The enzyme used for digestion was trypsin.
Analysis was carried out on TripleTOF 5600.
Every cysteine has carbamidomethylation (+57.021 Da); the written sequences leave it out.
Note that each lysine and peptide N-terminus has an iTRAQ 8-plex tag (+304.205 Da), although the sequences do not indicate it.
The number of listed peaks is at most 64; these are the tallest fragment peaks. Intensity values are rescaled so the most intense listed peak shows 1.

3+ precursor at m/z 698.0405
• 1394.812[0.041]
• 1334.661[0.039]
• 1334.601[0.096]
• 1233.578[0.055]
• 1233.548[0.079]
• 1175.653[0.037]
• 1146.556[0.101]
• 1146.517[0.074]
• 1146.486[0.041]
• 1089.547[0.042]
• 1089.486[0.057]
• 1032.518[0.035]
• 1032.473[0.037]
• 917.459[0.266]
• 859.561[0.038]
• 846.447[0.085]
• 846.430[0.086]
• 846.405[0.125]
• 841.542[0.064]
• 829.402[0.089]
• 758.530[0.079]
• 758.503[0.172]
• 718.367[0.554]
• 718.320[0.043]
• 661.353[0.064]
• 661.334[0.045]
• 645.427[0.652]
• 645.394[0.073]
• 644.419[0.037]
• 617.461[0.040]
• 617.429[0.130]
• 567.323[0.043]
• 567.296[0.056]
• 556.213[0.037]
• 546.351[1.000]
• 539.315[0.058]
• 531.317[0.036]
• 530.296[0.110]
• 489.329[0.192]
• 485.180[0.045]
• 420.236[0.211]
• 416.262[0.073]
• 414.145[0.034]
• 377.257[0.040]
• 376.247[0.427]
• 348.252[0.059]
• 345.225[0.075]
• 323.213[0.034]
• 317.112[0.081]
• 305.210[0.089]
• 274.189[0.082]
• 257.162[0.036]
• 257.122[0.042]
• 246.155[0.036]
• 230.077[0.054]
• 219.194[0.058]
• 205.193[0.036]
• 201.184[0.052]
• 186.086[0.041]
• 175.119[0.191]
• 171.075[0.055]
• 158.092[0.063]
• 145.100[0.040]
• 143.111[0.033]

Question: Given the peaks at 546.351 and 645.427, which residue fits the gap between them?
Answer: The two peaks differ by 99.076; this matches valine (V), residue mass 99.068.

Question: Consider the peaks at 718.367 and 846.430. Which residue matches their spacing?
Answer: For a gap of 128.063, the match is glutamine (Q), with residue mass 128.059.

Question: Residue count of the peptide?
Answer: Number of residues: 19.

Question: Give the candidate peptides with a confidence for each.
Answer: AIGVLTSGGDAQGMNAAVR (almost certain)

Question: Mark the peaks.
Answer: y1-NH3 (158.092), y1 (175.119), QG internal (186.086), GGD internal (230.077), AQG internal (257.122), y2-NH3 (257.162), y2 (274.189), intact tag (305.210), y3 (345.225), a1 (348.252), b1 (376.247), y4 (416.262), b2 (489.329), y5 (530.296), b3 (546.351), a4 (617.429), b4 (645.427), y6 (661.353), y7 (718.367), b5 (758.503), y8-NH3 (829.402), b6-H2O (841.542), y8 (846.430), b6 (859.561), y9 (917.459), y10 (1032.473), y12 (1146.517), b10 (1175.653), y13 (1233.578), y14 (1334.601)